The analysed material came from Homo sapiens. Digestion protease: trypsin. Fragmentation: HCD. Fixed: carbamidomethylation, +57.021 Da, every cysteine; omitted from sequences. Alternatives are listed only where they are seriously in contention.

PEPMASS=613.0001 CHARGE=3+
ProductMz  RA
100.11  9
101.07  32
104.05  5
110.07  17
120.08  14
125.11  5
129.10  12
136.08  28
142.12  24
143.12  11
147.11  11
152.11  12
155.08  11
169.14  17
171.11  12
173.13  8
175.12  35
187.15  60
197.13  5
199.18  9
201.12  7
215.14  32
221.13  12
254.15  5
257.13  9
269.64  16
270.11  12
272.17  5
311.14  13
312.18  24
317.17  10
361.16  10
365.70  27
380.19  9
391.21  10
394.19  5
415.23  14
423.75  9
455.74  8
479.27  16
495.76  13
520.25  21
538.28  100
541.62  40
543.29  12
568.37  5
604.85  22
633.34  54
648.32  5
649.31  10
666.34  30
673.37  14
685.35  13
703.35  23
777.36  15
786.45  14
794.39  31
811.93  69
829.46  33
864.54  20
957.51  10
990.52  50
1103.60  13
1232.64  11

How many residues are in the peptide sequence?
Its length is 16 residues.

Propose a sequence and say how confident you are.
LTPGVHELPVQQPEHR
Confidence: 0.99

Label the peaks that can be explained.
y1 175.12, y2 312.18, y4 538.28, y4 2+ 269.64, y5 666.34, y6 794.39, y8 990.52, y8 2+ 495.76, y9 1103.60, y10 1232.64, y11 2+ 685.35, y14 2+ 811.93, y14 3+ 541.62, b2 215.14, y5-NH3 649.31, y6-NH3 777.36, y9-H2O 2+ 543.29, b2-H2O 197.13, b8-H2O 829.46, b8-H2O 2+ 415.23, a2 187.15, int(PG) 155.08, int(PGV) 254.15, int(QQ) 257.13, int(HEL) 380.19, int(PGVH) 391.21, int(VHEL) 479.27, int(PGVHE) 520.25, int(PGVHEL) 633.34, immonium Q 101.07, immonium H 110.07